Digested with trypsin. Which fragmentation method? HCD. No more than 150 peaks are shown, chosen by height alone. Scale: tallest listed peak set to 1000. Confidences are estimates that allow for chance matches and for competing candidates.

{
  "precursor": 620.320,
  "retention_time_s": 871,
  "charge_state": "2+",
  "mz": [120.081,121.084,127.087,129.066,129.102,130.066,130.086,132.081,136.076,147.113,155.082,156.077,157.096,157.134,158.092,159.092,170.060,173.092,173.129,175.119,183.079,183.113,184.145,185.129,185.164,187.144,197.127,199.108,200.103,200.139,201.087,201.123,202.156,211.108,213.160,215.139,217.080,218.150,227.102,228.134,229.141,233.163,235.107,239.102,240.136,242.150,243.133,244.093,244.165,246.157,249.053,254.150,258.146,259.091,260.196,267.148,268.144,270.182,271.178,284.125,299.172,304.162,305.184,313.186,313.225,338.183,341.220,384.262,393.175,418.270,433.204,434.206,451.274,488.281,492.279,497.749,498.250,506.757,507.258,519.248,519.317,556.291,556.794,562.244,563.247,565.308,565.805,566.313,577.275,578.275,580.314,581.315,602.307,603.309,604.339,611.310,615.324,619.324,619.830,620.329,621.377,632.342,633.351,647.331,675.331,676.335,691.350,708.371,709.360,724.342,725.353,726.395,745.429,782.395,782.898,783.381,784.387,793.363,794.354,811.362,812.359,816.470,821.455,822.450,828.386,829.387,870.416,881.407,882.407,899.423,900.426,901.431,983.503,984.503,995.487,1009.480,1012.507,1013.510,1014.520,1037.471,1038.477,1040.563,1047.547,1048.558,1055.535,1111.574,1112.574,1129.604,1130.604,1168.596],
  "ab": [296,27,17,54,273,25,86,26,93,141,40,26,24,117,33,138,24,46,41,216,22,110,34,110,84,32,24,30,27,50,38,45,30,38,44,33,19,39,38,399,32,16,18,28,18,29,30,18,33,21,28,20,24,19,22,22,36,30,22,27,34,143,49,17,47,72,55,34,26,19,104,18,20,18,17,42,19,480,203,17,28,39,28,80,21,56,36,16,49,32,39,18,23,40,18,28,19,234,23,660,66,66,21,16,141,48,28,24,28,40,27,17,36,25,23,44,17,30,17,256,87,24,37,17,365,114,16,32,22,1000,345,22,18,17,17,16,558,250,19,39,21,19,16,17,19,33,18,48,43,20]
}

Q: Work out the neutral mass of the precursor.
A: 1238.625 Da; that is (m/z − 1.00728) times 2.

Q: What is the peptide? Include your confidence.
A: AGVLAH[Oxidation]LEEER
Assignment confidence: 0.90

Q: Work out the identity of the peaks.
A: 129.066 (b2), 129.102 (internal GV-CO), 157.096 (internal GV), 157.134 (internal LA-CO), 158.092 (y1-NH3), 175.119 (y1), 185.129 (internal LA), 185.164 (internal VL-CO), 200.139 (a3), 213.160 (internal VL), 215.139 (internal LE-CO), 228.134 (b3), 243.133 (internal LE), 259.091 (internal EE), 270.182 (internal GVL), 304.162 (y2), 313.225 (a4), 338.183 (internal LAH[Oxidation]), 341.220 (b4), 433.204 (y3), 434.206 (y3 13C), 497.749 (y8-H2O^2+), 498.250 (y8-H2O^2+ 13C), 506.757 (y8^2+), 507.258 (y8^2+ 13C), 556.291 (y9^2+), 556.794 (y9^2+ 13C), 562.244 (y4), 563.247 (y4 13C), 565.308 (b6), 566.313 (b6 13C), 611.310 (precursor-H2O^2+), 675.331 (y5), 676.335 (y5 13C), 811.362 (y6-NH3), 812.359 (y6-NH3 13C), 828.386 (y6), 829.387 (y6 13C), 881.407 (y7-H2O), 882.407 (y7-H2O 13C), 899.423 (y7), 900.426 (y7 13C), 901.431 (y7 13C2), 995.487 (y8-NH3), 1012.507 (y8), 1013.510 (y8 13C), 1014.520 (y8 13C2), 1111.574 (y9), 1112.574 (y9 13C), 1168.596 (y10)